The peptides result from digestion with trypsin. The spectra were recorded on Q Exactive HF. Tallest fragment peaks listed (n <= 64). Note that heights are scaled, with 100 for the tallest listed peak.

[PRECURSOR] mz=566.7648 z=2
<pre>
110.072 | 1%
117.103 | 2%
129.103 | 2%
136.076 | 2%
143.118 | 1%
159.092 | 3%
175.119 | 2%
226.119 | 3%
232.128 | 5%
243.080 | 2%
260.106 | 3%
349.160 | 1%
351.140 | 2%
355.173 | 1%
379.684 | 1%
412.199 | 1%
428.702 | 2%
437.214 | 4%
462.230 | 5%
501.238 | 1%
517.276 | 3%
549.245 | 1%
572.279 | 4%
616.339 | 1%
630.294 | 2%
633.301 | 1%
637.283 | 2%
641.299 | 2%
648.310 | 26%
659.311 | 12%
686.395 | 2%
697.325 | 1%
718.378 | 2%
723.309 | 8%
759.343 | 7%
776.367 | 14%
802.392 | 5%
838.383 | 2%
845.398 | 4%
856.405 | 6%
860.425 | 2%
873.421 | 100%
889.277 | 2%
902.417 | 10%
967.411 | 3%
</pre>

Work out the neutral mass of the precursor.
1131.515 Da, which is the difference m/z − 1.00728 multiplied by 2.

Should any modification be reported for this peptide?
Yes. Modification entry: carbamidomethylation on C2.

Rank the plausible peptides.
VC[Carbamidomethyl]PQWTEGR
Confidence: firm, 99%

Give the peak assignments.
| m/z | ion |
|---|---|
| 175.119 | y1 +R |
| 462.230 | y4 +TEG |
| 648.310 | y5 +W |
| 776.367 | y6 +Q |
| 873.421 | y7 +P |
| 437.214 | y7(2+) |
| 260.106 | b2 +VC[Carbamidomethyl] |
| 630.294 | y5-H2O |
| 759.343 | y6-NH3 |
| 379.684 | y6-H2O(2+) |
| 428.702 | y7-NH3(2+) |
| 226.119 | internal-PQ |
| 412.199 | internal-PQW |
| 159.092 | immonium W |

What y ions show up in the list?
y1, y4, y5, y6 and y7.

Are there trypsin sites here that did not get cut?
None were missed.

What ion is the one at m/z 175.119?
At m/z 175.119: y1, corresponding to the last residue (R), charge 1+.